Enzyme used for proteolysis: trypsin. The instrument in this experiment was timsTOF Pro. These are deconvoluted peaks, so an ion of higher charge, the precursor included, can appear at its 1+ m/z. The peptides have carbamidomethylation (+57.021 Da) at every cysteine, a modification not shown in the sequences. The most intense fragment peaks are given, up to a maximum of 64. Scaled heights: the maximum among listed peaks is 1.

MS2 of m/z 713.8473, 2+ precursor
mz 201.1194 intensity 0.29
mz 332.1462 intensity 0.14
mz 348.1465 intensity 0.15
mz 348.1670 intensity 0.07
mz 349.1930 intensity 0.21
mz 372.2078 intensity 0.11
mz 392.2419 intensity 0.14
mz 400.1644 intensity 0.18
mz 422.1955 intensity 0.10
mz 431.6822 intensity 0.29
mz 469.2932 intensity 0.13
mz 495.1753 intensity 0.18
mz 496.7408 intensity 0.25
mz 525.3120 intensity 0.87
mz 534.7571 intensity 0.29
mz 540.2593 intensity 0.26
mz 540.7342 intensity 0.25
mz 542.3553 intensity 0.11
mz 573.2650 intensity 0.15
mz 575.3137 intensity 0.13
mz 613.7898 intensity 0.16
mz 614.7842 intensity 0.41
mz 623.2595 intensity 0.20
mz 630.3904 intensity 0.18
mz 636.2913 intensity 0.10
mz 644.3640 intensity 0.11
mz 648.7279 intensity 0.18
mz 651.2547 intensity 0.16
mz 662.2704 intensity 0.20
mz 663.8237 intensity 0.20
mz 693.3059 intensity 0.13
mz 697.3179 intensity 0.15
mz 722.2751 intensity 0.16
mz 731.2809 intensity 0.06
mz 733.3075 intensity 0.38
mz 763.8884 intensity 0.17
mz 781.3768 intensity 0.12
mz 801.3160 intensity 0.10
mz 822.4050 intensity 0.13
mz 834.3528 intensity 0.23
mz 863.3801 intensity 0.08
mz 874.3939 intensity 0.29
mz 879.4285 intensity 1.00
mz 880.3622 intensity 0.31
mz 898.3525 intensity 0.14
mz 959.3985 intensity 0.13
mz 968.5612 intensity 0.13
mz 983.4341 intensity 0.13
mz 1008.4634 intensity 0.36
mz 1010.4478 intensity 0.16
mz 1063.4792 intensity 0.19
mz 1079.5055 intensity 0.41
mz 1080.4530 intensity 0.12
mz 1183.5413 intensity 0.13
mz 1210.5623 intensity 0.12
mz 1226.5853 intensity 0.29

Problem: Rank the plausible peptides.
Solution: TVFAEGCHGHLAK
How sure: 0.99
Not ruled out: none close

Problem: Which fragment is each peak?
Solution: b2 = 201.1194 | internal HGH = 332.1462 | y5 = 525.3120 | y10²⁺ = 540.2593 | y11²⁺ = 613.7898 | y7 = 822.4050 | y8 = 879.4285 | b9 = 959.3985 | y9 = 1008.4634 | y10 = 1079.5055 | y11 = 1226.5853

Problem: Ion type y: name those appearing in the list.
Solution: y5, y7, y8, y9, y10 and y11.

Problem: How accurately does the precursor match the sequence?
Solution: m/z (calc) = 713.8484; error = -1.6 ppm.

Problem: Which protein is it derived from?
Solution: Electron transfer flavoprotein-ubiquinone oxidoreductase, mitochondrial (Etfdh, Q921G7), residues 241 to 253.

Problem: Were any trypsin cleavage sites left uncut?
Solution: Zero missed sites.